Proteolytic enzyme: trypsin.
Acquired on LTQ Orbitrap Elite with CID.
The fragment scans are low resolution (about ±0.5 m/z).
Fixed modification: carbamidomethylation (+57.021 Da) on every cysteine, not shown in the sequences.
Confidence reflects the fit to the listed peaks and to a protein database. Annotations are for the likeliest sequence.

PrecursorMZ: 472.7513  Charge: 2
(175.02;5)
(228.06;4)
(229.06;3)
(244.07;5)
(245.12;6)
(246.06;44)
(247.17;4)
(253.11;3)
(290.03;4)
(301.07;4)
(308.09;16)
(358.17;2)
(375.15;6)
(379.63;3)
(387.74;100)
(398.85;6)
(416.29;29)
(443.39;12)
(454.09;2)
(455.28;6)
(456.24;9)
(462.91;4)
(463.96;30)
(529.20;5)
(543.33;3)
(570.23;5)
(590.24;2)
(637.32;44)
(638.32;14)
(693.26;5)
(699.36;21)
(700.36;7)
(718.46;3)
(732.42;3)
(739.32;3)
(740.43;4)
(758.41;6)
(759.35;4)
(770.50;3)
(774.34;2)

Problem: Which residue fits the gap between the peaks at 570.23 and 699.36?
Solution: The observed gap, 129.13, agrees with the residue mass of glutamate (E), 129.04.

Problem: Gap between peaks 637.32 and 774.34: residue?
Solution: A gap of 137.02 fits histidine (H), residue mass 137.06.

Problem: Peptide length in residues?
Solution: It has 8 residues.

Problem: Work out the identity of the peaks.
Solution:
  387.74 y6^2
  637.32 y5
  246.06 y2
  463.96 p-H2O^2
  416.29 y7^2
  699.36 b6
  308.09 b3
  638.32 y5 iso1
  456.24 y4-H2O
  700.36 b6 iso1
  375.15 y3
  175.02 y1
  570.23 b5
  228.06 y2-H2O
  290.03 b3-H2O
  774.34 y6
  358.17 y3-NH3

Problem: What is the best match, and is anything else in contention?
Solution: IGHYVEAR [very strong, 99%]